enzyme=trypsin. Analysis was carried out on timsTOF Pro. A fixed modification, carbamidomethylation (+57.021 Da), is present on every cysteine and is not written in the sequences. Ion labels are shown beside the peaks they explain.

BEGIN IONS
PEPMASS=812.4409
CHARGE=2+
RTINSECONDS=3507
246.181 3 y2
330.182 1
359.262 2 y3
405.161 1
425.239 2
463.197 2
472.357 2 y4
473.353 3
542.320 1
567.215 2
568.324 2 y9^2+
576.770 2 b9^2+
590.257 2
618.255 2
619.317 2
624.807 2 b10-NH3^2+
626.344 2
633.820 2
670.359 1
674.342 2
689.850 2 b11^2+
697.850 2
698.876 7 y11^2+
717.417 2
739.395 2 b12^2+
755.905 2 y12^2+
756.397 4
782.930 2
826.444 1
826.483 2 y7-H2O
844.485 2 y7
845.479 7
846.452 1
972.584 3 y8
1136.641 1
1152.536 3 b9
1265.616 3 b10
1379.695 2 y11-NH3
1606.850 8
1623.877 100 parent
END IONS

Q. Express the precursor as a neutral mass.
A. 1622.867 Da, the result of (m/z minus 1.00728) times 2.

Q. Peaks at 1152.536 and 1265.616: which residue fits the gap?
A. The residue matching the gap of 113.080 is leucine or isoleucine (L/I), residue mass 113.084.

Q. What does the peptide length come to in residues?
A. Residue count: 13.

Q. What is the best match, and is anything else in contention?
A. LNFNYKQEDLIVK
Probability: 0.99

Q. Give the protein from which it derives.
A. Alginate export (SAMN05444388_102158, A0A1M5ILD4), residues 59 to 71.

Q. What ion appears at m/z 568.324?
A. The peak at m/z 568.324 is assigned to y9^2+, which represents the last 9 residues (YKQEDLIVK), charge 2+.

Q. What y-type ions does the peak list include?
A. y2, y3, y4, y7, y8, y9, y11 and y12.

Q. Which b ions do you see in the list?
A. b9, b10, b11 and b12.